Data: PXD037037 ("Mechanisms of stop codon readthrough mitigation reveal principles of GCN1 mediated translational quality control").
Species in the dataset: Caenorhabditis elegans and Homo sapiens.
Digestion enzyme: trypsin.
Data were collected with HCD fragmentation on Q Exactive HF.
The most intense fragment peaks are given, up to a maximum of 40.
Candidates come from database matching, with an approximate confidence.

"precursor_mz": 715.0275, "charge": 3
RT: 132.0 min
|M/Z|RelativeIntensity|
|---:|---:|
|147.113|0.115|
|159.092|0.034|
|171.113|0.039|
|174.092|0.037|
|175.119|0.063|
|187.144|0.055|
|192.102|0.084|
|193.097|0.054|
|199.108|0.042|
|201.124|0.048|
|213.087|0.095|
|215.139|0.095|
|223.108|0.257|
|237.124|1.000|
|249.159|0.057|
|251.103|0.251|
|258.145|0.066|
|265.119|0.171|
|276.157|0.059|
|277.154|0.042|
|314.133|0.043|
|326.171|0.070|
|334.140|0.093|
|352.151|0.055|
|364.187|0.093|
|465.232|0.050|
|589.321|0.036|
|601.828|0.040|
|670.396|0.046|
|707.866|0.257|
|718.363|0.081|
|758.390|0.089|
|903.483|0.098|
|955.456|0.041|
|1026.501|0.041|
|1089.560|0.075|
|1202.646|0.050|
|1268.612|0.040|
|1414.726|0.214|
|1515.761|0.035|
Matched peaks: y1 +K 147.113, y2 +E 276.157, y5 +EAL 589.321, y6 +E 718.363, y7 +K(+57.02) 903.483, y8 +W 1089.560, y9 +L 1202.646, y9 2+ 601.828, y11 +PD 1414.726, y11 2+ 707.866, y12 +T 1515.761, y12 2+ 758.390, b2 +TY 265.119, b3 +S 352.151, y2-H2O 258.145, b3-H2O 334.140, a2 237.124, int TP-CO 171.113, int LT-CO 187.144, int TP 199.108, int PD 213.087, int LT 215.139, int YS-CO 223.108, int YL-CO 249.159, int YS 251.103, int YL 277.154, int TPD 314.133, int PDL 326.171, int SYL 364.187, imm W 159.092
Assignment: TYSYLTPDLWK(+57.02)EEALEK
Reliability: 90%
Other candidates: none
Mods: carbamidomethylation on K11; Formula: C99H147N21O32; Mass error: +4.0 ppm; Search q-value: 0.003; Protein's organism: Caenorhabditis elegans; Order taken from the database: T1-Y2, Y4-L5, P7-D8, E13-L15